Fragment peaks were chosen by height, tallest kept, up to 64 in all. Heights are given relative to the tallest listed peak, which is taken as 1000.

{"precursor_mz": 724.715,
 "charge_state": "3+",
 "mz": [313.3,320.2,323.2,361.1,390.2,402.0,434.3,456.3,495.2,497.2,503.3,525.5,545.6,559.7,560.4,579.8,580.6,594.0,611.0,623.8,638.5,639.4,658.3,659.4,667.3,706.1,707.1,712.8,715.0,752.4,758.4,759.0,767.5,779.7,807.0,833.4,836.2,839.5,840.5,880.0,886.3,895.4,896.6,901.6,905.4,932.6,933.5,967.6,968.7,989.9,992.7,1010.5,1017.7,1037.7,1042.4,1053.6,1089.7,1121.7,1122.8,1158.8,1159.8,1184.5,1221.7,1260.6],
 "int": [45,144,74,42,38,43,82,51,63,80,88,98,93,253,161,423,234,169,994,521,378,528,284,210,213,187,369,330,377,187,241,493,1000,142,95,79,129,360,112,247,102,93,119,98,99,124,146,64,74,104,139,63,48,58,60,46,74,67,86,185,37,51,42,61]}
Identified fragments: 320.2 = y5(2+), 456.3 = b4-H2O, 559.7 = b10(2+), 639.4 = y5, 667.3 = b12(2+), 706.1 = y18(3+), 752.4 = y6, 767.5 = b14(2+), 807.0 = b15-H2O(2+), 839.5 = y7, 840.5 = y7 13C, 967.6 = y8, 989.9 = y17(2+)
Suggested sequence: GHLR(+10.01)PAVFTESQSLPEEVR(+10.01) - probable, 90%
Monoisotopic mass: 2171.1238 Da
Matched intensity: 28%
Bond coverage: 7 of 18
Species: Mus musculus
Precursor neutral mass: 2171.123 Da
Residues whose order the peaks leave open: L3-E10, P15-R19

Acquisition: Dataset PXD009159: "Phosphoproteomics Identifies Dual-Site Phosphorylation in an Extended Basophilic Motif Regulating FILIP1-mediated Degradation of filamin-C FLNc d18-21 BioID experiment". Organism: Mus musculus. Sample conditions: strain: C2; material: myotubes; treatment: electrical pulse stimulation 4 h; time: differentiation day 4; extract: streptavidin pull-down of biotinylated proteins; mixed conditions: BirA* control, BirA*-FLNc d18-21 with biotin, BirA*-FLNc d18-21 without biotin. Digestion enzyme: trypsin. The measurements were made on LTQ Orbitrap Elite. Expect fragment mass errors of up to 0.5 m/z.